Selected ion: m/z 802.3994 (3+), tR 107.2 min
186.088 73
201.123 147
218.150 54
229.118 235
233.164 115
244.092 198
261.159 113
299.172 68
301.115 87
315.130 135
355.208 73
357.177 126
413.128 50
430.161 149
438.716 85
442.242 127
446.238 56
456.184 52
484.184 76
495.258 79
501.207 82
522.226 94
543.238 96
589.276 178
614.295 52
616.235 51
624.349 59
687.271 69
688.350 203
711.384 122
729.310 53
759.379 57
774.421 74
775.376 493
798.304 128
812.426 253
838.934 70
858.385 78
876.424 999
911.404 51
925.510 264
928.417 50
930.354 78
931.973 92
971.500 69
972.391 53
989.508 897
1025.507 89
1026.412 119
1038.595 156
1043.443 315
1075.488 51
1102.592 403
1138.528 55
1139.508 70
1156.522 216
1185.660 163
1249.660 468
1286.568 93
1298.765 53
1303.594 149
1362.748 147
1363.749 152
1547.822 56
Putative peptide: IDQGEWENALFILTSVM(ox)SHAK
Est. probability: 99%
Also possible: none close
Modifications: oxidation on M17 | Elemental formula: C107H165N27O34S | Precursor mass error: +1.3 ppm | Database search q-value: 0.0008 | From protein: 3-hydroxy-D-aspartate aldolase (bhcC, A1B8Z1) | Residues: 276-296 | Species: Paracoccus denitrificans | Residues whose order the peaks leave open: I1-D2, G4-E5, N8-A9, A20-K21
Marked peaks: 186.09: int QG, 201.12: a2, 218.15: y2, 229.12: b2, 233.16: int LF-CO, 244.09: int DQ, 261.16: int LF, 299.17: int NAL, 301.12: int DQG, 315.13: int QGE, 355.21: y3, 357.18: b3, 438.72: y8²⁺, 442.24: y4, 446.24: int NALF, 495.26: y9²⁺, 501.21: int QGEW, 543.24: b5, 589.28: y5, 624.35: y6-CH4SO, 688.35: y6, 774.42: y14²⁺, 775.38: y7, 812.43: y8-CH4SO, 838.93: y15²⁺, 876.42: y8, 925.51: y9-CH4SO, 931.97: y16²⁺, 971.50: y9-H2O, 989.51: y9, 1026.41: b9-NH3, 1038.60: y10-CH4SO, 1043.44: b9, 1102.59: y10, 1139.51: b10-NH3, 1156.52: b10, 1185.66: y11-CH4SO, 1249.66: y11, 1286.57: b11-NH3, 1303.59: b11, 1362.75: y12, 1363.75: y12 isotope, 1547.82: y14

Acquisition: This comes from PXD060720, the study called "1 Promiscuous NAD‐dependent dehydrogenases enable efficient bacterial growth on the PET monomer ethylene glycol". Source organism: Paracoccus denitrificans SD1. Conditions of this sample: material: cells. The digest was prepared with trypsin. The mass spectrometer used was Orbitrap Exploris 480, with HCD as the fragmentation method.